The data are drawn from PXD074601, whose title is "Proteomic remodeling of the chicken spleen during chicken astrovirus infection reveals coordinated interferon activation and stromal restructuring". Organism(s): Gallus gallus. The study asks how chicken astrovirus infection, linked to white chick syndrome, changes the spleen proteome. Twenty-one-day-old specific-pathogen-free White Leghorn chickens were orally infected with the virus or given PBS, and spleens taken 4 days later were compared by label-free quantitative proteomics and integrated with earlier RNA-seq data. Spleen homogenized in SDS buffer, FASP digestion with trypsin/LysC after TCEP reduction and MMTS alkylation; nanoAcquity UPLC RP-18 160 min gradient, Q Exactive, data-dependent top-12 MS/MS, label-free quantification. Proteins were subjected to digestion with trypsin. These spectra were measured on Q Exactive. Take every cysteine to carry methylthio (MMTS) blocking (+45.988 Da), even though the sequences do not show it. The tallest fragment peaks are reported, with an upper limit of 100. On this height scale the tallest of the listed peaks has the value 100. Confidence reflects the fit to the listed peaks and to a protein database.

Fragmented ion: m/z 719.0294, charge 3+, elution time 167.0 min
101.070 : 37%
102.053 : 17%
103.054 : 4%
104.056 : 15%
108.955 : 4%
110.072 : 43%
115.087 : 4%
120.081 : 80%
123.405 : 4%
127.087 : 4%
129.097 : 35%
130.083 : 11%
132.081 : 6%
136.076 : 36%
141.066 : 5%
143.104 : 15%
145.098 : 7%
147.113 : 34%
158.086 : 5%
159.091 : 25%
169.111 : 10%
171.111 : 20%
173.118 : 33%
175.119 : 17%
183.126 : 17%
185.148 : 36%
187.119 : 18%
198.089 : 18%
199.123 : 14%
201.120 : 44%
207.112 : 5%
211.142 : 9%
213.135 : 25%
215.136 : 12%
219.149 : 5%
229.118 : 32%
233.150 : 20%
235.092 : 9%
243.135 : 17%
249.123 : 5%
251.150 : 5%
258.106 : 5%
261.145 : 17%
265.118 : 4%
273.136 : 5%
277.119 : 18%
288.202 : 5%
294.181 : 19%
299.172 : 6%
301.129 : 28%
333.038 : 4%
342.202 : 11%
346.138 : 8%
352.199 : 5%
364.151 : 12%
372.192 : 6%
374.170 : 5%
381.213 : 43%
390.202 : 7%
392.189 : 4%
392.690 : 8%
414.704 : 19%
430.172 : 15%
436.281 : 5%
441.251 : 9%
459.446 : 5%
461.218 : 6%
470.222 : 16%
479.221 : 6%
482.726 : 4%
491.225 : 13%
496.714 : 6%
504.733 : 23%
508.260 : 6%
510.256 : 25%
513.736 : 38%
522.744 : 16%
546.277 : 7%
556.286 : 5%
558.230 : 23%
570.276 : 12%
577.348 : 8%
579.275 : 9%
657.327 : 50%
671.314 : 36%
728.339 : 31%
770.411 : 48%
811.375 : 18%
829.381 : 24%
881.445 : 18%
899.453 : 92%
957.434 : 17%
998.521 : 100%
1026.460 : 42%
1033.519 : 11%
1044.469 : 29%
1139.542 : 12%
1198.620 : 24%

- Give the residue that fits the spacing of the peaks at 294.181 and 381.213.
  The residue mass of serine (S) is 87.032, which matches the gap of 87.032.

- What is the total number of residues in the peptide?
  Peptide length = 18 residues.

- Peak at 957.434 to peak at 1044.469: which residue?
  A gap of 87.035 fits serine (S), residue mass 87.032.

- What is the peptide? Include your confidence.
  YHEQLGTQSLVELFESFK
Posterior probability: 0.99
Other possibilities: none in contention

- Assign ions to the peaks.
  101.070	Imm-Q
110.072	Imm-H
120.081	Imm-F
136.076	Imm-Y
147.113	y1
171.111	internal LG
229.118	internal VE
243.135	internal EL
249.123	internal FE-CO
258.106	internal EQ
273.136	a2
277.119	internal FE
294.181	y2
299.172	internal QLG
301.129	b2
342.202	internal LVE
346.138	internal FES-H2O
364.151	internal FES
372.192	internal ELF-H2O
374.170	internal GTQS
381.213	y3
390.202	internal ELF
430.172	b3
470.222	b8-H2O++
479.221	b8++
510.256	y4
513.736	b9-H2O++
522.744	b9++
558.230	b4
570.276	b10-H2O++
579.275	b10++
657.327	y5
671.314	b5
728.339	b6
770.411	y6
811.375	b7-H2O
829.381	b7
881.445	y7-H2O
899.453	y7
957.434	b8
998.521	y8
1026.460	b9-H2O
1044.469	b9
1139.542	b10-H2O
1198.620	y10